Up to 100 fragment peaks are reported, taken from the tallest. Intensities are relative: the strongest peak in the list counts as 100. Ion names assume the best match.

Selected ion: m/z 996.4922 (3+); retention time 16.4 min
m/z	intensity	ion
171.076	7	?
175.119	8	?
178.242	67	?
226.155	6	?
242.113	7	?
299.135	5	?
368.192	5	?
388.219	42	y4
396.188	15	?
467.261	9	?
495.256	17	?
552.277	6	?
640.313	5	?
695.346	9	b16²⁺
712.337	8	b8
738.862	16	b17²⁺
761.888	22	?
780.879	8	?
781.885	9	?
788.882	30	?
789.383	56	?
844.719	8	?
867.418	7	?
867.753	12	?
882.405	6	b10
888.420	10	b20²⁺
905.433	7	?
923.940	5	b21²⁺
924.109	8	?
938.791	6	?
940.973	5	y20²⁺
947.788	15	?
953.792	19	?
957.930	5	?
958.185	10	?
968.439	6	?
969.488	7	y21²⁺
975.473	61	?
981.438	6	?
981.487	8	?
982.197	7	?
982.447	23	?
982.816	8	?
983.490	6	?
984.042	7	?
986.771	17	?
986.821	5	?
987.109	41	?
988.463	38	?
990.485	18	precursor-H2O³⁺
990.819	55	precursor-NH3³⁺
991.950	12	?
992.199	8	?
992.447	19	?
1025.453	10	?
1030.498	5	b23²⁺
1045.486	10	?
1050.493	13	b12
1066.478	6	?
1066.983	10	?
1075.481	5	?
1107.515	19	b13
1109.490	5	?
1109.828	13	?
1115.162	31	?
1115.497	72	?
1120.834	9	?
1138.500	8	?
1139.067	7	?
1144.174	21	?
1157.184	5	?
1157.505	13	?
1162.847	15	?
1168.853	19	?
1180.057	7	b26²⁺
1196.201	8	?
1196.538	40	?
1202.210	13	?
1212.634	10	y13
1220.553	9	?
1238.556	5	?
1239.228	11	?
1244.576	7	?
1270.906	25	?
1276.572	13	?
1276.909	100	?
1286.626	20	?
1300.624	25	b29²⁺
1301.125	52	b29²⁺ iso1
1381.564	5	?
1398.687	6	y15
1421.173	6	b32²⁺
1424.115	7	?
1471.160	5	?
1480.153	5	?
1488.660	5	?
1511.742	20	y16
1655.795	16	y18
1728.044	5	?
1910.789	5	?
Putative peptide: GPAGERGSP(+15.99)GPAGPKGSP(+15.99)GEAGRP(+15.99)GEAGLP(+15.99)GAK
ID confidence: toss-up, 55%
Not ruled out: GP(+15.99)AGERGSPGPAGPKGSP(+15.99)GEAGRP(+15.99)GEAGLP(+15.99)GAK (long shot, 20%)
Too few site-determining ions to place the modification firmly.
Precursor neutral mass: 2986.455 Da

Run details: Taxonomy: Homo sapiens. The study asks whether post-translational modifications of soluble and aggregated tau distinguish Alzheimer's disease, 4R-tauopathies and 3R-tauopathies. Post mortem cortex from Alzheimer's disease, corticobasal degeneration, Pick's disease, frontotemporal lobar degeneration and non-demented control donors was split into sarkosyl-soluble and sarkosyl-insoluble fractions. These were analysed by untargeted and targeted LC-MS/MS. Recorded for this sample: material: post mortem brain cortex. Digestion: trypsin. Run on Orbitrap Fusion Lumos, fragmented with HCD.